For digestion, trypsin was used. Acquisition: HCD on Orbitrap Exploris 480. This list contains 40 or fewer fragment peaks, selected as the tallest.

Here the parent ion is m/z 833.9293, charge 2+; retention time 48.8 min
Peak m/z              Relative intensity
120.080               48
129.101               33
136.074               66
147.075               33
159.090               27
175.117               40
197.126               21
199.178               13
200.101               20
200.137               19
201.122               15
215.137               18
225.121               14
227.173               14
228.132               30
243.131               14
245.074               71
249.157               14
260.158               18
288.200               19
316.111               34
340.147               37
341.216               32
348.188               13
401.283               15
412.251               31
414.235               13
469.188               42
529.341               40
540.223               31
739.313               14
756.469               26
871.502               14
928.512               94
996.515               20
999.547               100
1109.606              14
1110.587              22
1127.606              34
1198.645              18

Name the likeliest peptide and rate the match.
[Gln->pyro-Glu]-QLDEAQAGDNIGALLR [90%]

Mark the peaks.
999.547 (y10), 928.512 (y9), 245.074 (int. DE), 469.188 (b4), 529.341 (y5), 175.117 (y1), 340.147 (b3), 1127.606 (y11), 316.111 (int. DEA), 540.223 (b5), 228.132 (int. NI), 756.469 (y7), 1110.587 (y11-NH3), 197.126 (a2), 200.101 (int. AQ), 288.200 (y2), 200.137 (int. NI-CO), 1198.645 (y12), 401.283 (y3), 225.121 (b2), 739.313 (b7), 227.173 (int. LL), 199.178 (int. LL-CO)

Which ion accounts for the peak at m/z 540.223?
The peak at m/z 540.223 belongs to b5, i.e. the first 5 residues (QLDEA), charge 1+.

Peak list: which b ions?
b2, b3, b4, b5 and b7.

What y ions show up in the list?
y1, y2, y3, y5, y7, y9, y10, y11 and y12.